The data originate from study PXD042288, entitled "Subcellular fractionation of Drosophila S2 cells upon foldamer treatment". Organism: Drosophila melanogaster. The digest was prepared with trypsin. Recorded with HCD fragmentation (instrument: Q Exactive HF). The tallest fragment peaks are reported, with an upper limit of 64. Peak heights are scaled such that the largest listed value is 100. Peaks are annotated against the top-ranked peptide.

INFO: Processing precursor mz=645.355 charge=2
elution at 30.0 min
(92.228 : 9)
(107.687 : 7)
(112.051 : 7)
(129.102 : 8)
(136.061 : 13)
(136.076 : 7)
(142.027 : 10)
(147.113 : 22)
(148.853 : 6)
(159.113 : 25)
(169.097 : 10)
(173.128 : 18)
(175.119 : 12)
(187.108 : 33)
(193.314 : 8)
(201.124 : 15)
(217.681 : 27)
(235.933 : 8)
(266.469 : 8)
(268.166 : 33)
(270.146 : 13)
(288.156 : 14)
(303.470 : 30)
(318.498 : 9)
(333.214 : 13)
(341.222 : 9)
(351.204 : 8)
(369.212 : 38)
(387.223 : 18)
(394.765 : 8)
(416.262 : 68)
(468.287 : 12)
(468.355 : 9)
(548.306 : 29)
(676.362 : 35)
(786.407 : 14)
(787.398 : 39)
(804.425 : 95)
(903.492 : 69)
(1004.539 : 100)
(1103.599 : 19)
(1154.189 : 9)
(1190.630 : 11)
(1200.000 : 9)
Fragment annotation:
mz,ion
147.113,y1
333.214,y3
548.306,y5
676.362,y6
804.425,y7
903.492,y8
1004.539,y9
1103.599,y10
1190.630,y11
187.108,b2
387.223,b4
129.102,y1-H2O
786.407,y7-H2O
787.398,y7-NH3
169.097,b2-H2O
268.166,b3-H2O
369.212,b4-H2O
468.287,b5-H2O
159.113,a2
173.128,internal VT-CO
201.124,internal VT
270.146,internal SVT-H2O
288.156,internal SVT
Shortlist: {"VSVTVQQSQSVK": "high"}
Calculated monoisotopic mass: 1288.6987 Da
Matched intensity: 71%
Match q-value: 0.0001
Protein match: Drebrin-like protein (Abp1, Q9VU84)
Neutral mass: 1288.695 Da
Residues whose order the peaks leave open: S8-Q9, S10-V11